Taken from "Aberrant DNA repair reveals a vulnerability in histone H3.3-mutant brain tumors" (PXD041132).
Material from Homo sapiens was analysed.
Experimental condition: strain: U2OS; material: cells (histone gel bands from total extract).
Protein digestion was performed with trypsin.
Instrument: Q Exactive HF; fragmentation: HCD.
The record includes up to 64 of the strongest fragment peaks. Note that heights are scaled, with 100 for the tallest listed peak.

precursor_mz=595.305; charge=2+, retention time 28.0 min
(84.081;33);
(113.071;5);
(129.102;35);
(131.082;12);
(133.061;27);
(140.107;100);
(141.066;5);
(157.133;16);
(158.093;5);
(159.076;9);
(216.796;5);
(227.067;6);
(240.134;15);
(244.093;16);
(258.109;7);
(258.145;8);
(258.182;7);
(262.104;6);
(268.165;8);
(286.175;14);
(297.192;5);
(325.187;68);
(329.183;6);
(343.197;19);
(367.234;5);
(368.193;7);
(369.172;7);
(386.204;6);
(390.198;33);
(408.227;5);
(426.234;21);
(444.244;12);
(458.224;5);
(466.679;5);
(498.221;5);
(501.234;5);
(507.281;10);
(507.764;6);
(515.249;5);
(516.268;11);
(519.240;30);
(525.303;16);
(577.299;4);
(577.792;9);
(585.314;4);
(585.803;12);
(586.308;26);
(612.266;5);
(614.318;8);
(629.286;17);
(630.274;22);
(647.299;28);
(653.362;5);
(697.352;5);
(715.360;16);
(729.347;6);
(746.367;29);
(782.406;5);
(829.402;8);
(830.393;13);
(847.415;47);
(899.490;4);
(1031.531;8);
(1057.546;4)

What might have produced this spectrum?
{"GTK[Propionyl]TVQEKEN": "probable, 90%"}

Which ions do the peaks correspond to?
ion	m/z
b3-H2O	325.187
y7	847.415
y3	390.198
Imm-K-NH3	84.081
y4	519.240
y6	746.367
y5	647.299
y1	133.061
precursor-H2O++	586.308
y5-NH3	630.274
b4-H2O	426.234
b3	343.197
y5-H2O	629.286
b5-H2O	525.303
y2-H2O	244.093
internal EK-H2O	240.134
internal TK[Propionyl]	286.175
y7-NH3	830.393
b4	444.244
a2	131.082
y8++	516.268
b2	159.076
y8	1031.531
internal EK	258.145
y7-H2O	829.402
internal TK[Propionyl]-H2O	268.165
internal QEK-H2O	368.193
internal TK[Propionyl]-CO	258.182
internal QE	258.109
y8-NH3++	507.764
y6-NH3	729.347
internal QEK	386.204
internal TVQ	329.183
y2	262.104
b2-H2O	141.066
internal QEKE	515.249
b7-H2O	782.406
internal TVQE	458.224
y4-H2O	501.234
b6-H2O	653.362
b9	1057.546

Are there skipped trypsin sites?
Total missed: 1 (after K8).

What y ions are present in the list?
y1, y2, y3, y4, y5, y6, y7 and y8.

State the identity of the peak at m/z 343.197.
m/z 343.197 is b3: the first 3 residues (GTK), charge 1+.

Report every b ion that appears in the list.
b2, b3, b4 and b9.